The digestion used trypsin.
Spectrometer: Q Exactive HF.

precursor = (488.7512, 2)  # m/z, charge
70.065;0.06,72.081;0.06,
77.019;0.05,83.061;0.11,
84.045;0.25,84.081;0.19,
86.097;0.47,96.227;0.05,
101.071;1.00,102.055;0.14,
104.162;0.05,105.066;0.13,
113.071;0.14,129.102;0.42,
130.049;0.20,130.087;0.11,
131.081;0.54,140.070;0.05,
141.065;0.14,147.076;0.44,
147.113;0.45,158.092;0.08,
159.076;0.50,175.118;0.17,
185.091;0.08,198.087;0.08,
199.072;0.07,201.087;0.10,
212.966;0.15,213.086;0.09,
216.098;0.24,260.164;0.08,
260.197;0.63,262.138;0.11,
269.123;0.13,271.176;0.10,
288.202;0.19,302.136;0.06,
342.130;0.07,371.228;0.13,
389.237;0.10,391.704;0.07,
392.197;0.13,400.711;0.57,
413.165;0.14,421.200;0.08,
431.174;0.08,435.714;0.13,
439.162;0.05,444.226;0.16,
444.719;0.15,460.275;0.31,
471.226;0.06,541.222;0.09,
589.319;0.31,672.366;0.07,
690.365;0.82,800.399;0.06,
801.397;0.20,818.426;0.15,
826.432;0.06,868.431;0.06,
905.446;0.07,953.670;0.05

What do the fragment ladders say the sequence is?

The precursor ion (m/z 488.7512, charge 2+) has a neutral mass of 975.488 Da.

Starting from water plus a proton (19.018), the y series reads from the C-terminus:
y1 147.113: +128.095 = K
y2 260.197: +113.084 = L/I
y3 389.237: +129.040 = E
y4 460.275: +71.038 = A
y5 589.319: +129.044 = E
y6 690.365: +101.046 = T
y7 818.426: +128.061 = Q
y8 905.446: +87.020 = S
Last y -> MH+ (whole peptide): 71.05 = A

It matches ASQTEAELK, which is 975.487 Da by calculation. The mass differences alone cannot distinguish L from I.

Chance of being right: 99%
Marked peaks: 84.045 = imm(E-18), 84.081 = imm(K-17), 86.097 = imm(L/I), 101.071 = imm(Q), 102.055 = imm(E), 129.102 = y1-18, 130.087 = y1-17, 131.081 = a2, 141.065 = b2-18, 147.113 = y1, 159.076 = b2, 198.087 = int. SQ-18, 201.087 = int. EA, 216.098 = int. SQ, 260.197 = y2, 269.123 = b3-18, 302.136 = int. TEA, 371.228 = y3-18, 389.237 = y3, 400.711 = y7-18^2, 431.174 = int. TEAE, 444.226 = y8-18^2, 444.719 = y8-17^2, 460.275 = y4, 589.319 = y5, 690.365 = y6, 801.397 = y7-17, 818.426 = y7, 905.446 = y8